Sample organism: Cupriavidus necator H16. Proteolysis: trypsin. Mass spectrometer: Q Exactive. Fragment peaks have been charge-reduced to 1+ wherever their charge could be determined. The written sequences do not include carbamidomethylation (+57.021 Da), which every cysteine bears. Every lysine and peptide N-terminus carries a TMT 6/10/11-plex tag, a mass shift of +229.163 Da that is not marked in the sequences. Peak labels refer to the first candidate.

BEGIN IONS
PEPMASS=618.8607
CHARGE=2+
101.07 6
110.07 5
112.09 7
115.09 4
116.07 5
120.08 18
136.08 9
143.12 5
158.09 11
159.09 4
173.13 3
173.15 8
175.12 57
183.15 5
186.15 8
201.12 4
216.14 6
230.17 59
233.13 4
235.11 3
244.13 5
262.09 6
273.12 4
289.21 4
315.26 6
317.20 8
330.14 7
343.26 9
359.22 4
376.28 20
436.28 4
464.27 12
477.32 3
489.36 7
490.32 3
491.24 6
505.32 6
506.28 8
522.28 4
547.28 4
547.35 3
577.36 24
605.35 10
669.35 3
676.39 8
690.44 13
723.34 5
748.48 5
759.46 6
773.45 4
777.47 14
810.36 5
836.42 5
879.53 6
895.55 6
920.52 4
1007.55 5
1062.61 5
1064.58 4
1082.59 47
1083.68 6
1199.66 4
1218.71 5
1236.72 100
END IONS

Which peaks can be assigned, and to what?
immonium R-NH3 = 112.09, immonium F = 120.08, y1-NH3 = 158.09, y1 = 175.12, tag ion = 230.17, y2-NH3 = 273.12, a1 = 289.21, b1 = 317.20, y3-NH3 = 330.14, a2 = 436.28, b2 = 464.27, y5 = 547.28, b3 = 577.36, b4 = 690.44, b5-H2O = 759.46, y7 = 773.45, b5 = 777.47, y8 = 920.52, b8 = 1062.61, parent = 1236.72

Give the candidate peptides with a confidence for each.
SFLISIGDR - 99%

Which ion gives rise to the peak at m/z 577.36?
mz=577.36; ion=b3; description=the first 3 residues (SFL), charge 1+

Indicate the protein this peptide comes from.
Phosphoribosylformylglycinamidine synthase (purL, Q0KBH8), residues 677 to 685.